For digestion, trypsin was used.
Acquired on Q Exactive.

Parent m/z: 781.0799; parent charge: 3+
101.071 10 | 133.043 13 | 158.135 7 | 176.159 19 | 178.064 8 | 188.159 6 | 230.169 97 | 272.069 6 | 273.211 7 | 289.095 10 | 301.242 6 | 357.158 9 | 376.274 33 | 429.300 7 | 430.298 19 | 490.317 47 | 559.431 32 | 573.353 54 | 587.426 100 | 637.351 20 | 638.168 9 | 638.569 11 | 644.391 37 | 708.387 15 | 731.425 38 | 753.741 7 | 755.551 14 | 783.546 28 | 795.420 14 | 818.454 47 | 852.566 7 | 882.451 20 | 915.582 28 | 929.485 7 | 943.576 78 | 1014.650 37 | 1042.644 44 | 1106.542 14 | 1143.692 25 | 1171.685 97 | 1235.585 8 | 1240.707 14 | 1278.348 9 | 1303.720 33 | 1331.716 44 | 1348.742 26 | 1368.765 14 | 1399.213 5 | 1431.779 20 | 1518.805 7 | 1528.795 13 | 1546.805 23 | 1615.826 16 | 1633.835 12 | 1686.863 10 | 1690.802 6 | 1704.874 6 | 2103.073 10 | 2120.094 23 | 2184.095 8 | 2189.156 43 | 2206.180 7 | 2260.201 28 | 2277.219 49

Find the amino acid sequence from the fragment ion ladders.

The precursor's neutral mass is 2340.218 Da, given m/z 781.0799 and charge 3+.

The y-ion series, read from the C-terminus, with a start of 19.018 (water plus a proton):
y1 376.274: +357.256 = K(+229.16)
y2 490.317: +114.043 = N
y3 637.351: +147.034 = M(+15.99)
y4 708.387: +71.036 = A
y5 795.420: +87.033 = S
y6 882.451: +87.031 = S
Delta mass, final y ion to intact peptide (MH+): 1458.77 = an unassigned stretch

b-ion ladder, read starting at the N-terminus, from a single proton (1.007):
b1 587.426: +586.419 = K(+229.16) with the terminal +229.16
b3 783.546: +196.120 = a gap consistent with P + V
b4 943.576: +160.030 = C(+57.02)
b5 1042.644: +99.068 = V
b6 1171.685: +129.041 = E
b7 1331.716: +160.031 = C(+57.02)
b9 1546.805: +215.089 = a gap consistent with N + T, or Q + S
b10 1633.835: +87.030 = S
b11 1704.874: +71.039 = A
Beyond the last b ion, up to the whole peptide (MH+, less water): 618.34 = an unassigned stretch

From b 1331.716, y 882.451 and the neutral mass: 128.07 = Q

Result: (+229.16)-K(+229.16)[gap 196.120]C(+57.02)VEC(+57.02)QSSAM(+15.99)NK(+229.16), incomplete where a mass is shown.

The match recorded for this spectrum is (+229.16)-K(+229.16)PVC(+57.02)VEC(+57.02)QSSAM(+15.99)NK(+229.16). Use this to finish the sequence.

PV weighs 196.121, for the gap of 196.120.
Calculated mass 2340.221 Da; observed 2340.218 Da.

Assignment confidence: 99%
Identified fragments:
b1+	587.426
tag ion	230.169
b6+	1171.685
b4+	943.576
y3-CH4SO+	573.353
y6-CH4SO+	818.454
y2+	490.317
b7+	1331.716
b5+	1042.644
y5-CH4SO+	731.425
a5+	1014.650
y4-CH4SO+	644.391
y1+	376.274
a7+	1303.720
a1+	559.431
a4+	915.582
b3+	783.546
a6+	1143.692
b9+	1546.805
y3+	637.351
y6+	882.451
b10-H2O+	1615.826
y4+	708.387
a3+	755.551
y8-CH4SO+	1106.542
y5+	795.420
imm. C(cam)	133.043
b9-H2O+	1528.795
b10+	1633.835
int. C(+57.02)Q	289.095
b11-H2O+	1686.863
imm. Q	101.071
int. PVC(+57.02)	357.158
y9-CH4SO+	1235.585
a9+	1518.805
b11+	1704.874
y13-CH4SO+	1690.802